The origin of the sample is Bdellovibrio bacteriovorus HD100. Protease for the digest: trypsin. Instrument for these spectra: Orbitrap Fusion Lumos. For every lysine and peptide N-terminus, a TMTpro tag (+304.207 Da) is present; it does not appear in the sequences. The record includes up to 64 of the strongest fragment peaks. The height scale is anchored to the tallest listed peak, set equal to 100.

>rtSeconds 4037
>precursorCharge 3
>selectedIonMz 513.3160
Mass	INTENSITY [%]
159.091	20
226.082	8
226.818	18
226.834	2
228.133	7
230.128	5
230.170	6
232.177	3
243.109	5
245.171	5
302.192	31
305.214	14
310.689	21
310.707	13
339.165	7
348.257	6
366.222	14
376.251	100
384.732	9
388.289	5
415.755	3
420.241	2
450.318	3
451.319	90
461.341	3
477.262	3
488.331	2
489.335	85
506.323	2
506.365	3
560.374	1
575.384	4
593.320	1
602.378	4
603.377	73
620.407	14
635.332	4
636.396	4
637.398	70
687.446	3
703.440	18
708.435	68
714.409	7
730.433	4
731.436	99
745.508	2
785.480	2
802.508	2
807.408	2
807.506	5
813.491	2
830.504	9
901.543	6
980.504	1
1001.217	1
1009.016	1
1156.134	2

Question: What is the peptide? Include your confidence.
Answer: ALNQVAWK
Probability: 99%

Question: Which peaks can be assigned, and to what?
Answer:
451.319 → y1 +K
637.398 → y2 +W
708.435 → y3 +A
807.506 → y4 +V
376.251 → b1 +A
489.335 → b2 +L
603.377 → b3 +N
731.436 → b4 +Q
830.504 → b5 +V
901.543 → b6 +A
310.689 → y2-NH3^2
714.409 → b4-NH3
348.257 → a1
461.341 → a2
575.384 → a3
703.440 → a4
802.508 → a5
228.133 → LN internal
243.109 → NQ internal
159.091 → immonium W
305.214 → intact tag

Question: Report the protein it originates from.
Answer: Vitamin B12-dependent ribonucleotide reductase (nrdJ, Q6MNP6), residues 518 to 525.

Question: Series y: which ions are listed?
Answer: y1, y2, y3 and y4.